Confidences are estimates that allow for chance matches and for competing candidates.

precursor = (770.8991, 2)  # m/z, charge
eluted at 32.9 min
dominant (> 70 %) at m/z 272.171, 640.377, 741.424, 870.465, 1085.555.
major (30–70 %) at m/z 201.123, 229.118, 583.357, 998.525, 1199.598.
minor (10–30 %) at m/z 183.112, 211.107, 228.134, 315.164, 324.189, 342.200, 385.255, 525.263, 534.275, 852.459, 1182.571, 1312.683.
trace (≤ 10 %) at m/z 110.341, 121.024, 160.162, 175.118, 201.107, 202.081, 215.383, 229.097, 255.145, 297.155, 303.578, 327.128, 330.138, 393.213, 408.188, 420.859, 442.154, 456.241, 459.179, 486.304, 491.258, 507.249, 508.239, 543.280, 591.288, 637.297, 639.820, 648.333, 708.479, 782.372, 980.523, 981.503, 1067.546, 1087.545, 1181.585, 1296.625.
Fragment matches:
175.118 y1 +R
272.171 y2 +P
385.255 y3 +L
486.304 y4 +T
583.357 y5 +P
640.377 y6 +G
741.424 y7 +T
870.465 y8 +E
998.525 y9 +Q
1085.555 y10 +S
1199.598 y11 +N
1312.683 y12 +L
229.118 b2 +EV
342.200 b3 +L
456.241 b4 +N
543.280 b5 +S
255.145 y2-NH3
852.459 y8-H2O
980.523 y9-H2O
981.503 y9-NH3
491.258 y9-NH3++
1067.546 y10-H2O
534.275 y10-H2O++
1181.585 y11-H2O
1182.571 y11-NH3
648.333 y12-NH3++
211.107 b2-H2O
324.189 b3-H2O
525.263 b5-H2O
782.372 b7-H2O
201.123 a2
202.081 int(NS)
228.134 int(LN)
297.155 int(LNS-H2O)
315.164 int(LNS)
330.138 int(NSQ)
459.179 int(NSQE)
Hits: {"EVLNSQETGPTLPR": 0.99}
Mods: none
Error: -3.7 ppm
Share of listed intensity explained: 93%
Backbone bonds with an ion: 12 of 13
Protein: Protein enabled homolog (ENAH, Q8N8S7)
Position in protein: 109-122
Organism: Homo sapiens
Observed mass: 1539.784 Da

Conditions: Sample from Homo sapiens. Acquired with HCD fragmentation.